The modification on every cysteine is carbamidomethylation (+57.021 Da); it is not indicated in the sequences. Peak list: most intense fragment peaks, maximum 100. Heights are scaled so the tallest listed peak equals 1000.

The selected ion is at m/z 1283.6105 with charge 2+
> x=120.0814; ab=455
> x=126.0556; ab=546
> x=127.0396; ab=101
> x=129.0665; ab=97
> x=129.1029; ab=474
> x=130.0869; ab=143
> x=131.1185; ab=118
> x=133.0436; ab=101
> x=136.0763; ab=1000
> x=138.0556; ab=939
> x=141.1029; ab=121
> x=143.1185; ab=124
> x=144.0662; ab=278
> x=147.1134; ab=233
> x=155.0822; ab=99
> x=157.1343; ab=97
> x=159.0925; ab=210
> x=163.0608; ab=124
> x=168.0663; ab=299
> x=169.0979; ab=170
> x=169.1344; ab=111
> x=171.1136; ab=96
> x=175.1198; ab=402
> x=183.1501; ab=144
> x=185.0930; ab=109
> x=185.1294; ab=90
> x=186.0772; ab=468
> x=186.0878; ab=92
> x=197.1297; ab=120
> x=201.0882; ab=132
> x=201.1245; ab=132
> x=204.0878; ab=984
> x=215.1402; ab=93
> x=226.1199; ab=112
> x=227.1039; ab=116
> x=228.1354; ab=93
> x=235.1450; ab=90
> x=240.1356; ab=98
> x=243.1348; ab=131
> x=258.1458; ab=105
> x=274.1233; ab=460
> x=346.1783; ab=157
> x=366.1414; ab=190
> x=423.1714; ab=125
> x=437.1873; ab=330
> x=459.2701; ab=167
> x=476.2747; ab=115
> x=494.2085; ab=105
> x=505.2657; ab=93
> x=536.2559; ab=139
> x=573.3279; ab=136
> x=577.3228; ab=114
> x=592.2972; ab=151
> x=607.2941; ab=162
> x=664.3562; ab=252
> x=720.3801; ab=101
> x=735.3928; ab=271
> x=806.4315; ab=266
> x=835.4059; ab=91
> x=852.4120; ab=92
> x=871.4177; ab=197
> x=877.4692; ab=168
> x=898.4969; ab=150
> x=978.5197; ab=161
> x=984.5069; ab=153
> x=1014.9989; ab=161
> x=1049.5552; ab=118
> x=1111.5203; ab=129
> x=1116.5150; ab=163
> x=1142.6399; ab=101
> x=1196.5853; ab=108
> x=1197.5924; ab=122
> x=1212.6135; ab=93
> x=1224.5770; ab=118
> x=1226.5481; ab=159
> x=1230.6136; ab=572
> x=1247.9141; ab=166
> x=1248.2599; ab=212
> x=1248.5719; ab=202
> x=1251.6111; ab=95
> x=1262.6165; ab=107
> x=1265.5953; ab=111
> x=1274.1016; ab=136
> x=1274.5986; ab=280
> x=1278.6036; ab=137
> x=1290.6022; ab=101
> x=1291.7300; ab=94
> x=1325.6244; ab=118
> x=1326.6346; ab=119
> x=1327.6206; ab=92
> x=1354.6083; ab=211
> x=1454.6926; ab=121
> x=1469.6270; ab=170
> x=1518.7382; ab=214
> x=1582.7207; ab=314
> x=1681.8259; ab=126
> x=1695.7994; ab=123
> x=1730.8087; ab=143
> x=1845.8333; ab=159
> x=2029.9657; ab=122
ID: AEISDVANAILDGADCVM(+15.99)LSGETAK
Match probability: 90%
Modifications: oxidation on M18
Formula: C105H176N28O42S2
Monoisotopic mass: 2565.1938 Da
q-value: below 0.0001
Fragment annotation: 147.1134 y1; 505.2657 y5; 592.2972 y6; 852.4120 y8; 1111.5203 y10; 1226.5481 y11; 1354.6083 y13; 1469.6270 y14; 1582.7207 y15; 1695.7994 y16; 201.0882 b2; 871.4177 b9; 984.5069 b10; 1212.6135 b12; 129.1029 y1-18; 130.0869 y1-17; 201.1245 y2-17; 1290.6022 y13-64; 1251.6111 precursor-64^2; 1274.5986 precursor-18^2; 133.0436 imm C(cam)

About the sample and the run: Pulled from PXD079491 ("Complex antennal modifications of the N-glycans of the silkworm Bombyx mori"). Derived from Bombyx mori. Conditions of this sample: extract: HILIC glycopeptide enrichment, trypsin in-solution digest. Peptides were generated by digestion with trypsin. Run on Q Exactive HF, fragmented with HCD.